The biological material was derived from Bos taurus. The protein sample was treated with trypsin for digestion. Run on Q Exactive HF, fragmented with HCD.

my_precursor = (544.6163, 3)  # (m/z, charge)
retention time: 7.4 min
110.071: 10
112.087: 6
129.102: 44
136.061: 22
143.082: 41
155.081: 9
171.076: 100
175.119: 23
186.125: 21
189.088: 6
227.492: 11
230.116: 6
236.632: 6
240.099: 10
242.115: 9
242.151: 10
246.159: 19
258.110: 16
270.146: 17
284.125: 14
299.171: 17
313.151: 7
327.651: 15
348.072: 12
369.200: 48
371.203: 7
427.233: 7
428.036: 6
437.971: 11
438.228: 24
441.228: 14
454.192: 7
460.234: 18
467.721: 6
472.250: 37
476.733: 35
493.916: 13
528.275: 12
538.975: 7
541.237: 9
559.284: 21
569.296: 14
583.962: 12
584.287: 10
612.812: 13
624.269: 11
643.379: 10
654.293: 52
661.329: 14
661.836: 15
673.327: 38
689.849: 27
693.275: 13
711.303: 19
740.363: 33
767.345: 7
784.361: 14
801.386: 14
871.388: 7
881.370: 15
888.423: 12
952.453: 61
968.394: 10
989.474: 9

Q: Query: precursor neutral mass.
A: It comes to 1630.827 Da, via (m/z − 1.00728) × 3.

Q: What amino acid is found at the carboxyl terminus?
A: Arginine (R)

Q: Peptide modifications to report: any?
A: Negative.

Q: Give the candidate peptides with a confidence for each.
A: {"KKDTAVTSQNSPEAR": 0.99}

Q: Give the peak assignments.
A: 112.087 imm R-NH3 | 129.102 b2++ | 175.119 y1 | 236.632 y4++ | 246.159 y2 | 472.250 y4 | 528.275 b10-H2O++ | 559.284 y5 | 643.379 b6 | 673.327 y6 | 784.361 y7-NH3 | 801.386 y7 | 871.388 y8-NH3 | 888.423 y8 | 989.474 y9

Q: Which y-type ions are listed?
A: y1, y2, y4, y5, y6, y7, y8 and y9.

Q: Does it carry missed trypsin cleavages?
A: The count is 2, after K1 and K2.

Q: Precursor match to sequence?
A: Calc. m/z 544.6164, error -0.2 ppm.

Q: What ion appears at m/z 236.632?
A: The m/z 236.632 peak is y4++, meaning the last 4 residues (PEAR), charge 2+.